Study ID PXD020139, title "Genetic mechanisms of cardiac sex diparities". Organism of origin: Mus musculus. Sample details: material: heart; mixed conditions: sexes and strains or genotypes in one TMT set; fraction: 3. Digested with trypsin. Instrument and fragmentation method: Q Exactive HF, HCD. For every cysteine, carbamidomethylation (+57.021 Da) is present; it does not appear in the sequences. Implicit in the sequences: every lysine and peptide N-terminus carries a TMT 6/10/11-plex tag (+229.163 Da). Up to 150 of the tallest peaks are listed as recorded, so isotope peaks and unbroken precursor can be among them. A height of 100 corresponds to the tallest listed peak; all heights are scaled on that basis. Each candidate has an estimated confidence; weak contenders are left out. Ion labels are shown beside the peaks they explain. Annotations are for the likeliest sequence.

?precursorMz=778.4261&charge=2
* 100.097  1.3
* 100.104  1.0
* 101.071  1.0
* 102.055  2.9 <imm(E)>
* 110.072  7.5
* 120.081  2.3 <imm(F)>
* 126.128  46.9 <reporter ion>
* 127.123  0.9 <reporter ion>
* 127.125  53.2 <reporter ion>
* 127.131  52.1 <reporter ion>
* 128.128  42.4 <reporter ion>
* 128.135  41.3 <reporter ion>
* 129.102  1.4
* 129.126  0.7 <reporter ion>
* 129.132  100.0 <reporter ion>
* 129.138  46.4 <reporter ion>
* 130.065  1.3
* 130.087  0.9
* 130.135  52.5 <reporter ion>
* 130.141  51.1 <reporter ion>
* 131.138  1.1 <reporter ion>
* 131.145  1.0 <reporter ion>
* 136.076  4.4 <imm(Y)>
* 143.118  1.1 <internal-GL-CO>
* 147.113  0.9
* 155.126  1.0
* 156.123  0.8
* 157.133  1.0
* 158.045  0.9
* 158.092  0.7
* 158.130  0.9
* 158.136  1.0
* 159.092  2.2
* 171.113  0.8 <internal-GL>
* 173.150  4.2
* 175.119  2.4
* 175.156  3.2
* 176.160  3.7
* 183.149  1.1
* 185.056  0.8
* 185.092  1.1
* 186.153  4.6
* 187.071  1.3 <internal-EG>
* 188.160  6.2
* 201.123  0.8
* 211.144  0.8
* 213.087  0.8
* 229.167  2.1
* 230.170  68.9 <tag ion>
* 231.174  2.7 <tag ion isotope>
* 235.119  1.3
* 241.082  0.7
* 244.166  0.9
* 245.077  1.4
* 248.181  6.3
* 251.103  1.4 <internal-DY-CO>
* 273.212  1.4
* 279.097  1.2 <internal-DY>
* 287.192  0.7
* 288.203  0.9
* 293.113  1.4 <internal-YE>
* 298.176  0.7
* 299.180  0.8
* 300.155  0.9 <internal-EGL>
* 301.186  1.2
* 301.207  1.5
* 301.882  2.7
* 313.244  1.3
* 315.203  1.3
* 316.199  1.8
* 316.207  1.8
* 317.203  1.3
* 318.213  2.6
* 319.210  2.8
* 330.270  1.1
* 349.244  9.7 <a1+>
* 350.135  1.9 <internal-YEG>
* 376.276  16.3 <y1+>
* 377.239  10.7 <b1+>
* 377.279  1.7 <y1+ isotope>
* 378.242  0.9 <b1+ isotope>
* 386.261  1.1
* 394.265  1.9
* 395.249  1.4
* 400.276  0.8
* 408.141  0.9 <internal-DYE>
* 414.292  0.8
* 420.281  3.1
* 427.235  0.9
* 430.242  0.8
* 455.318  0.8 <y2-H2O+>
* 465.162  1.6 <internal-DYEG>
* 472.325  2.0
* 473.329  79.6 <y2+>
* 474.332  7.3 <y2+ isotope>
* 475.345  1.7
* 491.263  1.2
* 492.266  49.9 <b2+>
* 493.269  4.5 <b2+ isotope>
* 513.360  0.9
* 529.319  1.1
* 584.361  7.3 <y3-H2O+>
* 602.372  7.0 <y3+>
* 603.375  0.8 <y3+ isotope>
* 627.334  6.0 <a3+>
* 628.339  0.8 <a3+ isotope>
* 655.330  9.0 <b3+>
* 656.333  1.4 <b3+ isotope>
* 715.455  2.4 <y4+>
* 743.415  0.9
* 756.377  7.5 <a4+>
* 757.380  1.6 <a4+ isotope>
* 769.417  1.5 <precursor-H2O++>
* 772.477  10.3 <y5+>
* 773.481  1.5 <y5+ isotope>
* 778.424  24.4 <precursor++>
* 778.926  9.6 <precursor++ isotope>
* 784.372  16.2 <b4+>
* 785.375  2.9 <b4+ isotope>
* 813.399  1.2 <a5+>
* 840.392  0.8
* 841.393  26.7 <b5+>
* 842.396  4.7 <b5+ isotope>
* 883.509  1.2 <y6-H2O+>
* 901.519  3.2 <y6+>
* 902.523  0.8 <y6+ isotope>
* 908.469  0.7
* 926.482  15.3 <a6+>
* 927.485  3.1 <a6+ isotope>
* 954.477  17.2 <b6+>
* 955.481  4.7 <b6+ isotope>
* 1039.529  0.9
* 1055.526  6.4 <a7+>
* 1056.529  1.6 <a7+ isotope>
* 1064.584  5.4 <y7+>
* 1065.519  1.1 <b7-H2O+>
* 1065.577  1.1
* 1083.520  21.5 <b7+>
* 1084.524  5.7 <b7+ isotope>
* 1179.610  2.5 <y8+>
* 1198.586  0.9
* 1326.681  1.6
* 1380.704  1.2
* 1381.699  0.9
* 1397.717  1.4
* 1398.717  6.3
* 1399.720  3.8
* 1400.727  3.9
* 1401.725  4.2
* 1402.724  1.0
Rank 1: FDYEGLEPK 0.99
Elemental formula: C67[13C]8H112N12[15N]2O21; Precursor error: +2.6 ppm; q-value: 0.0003; Observed mass: 1554.838 Da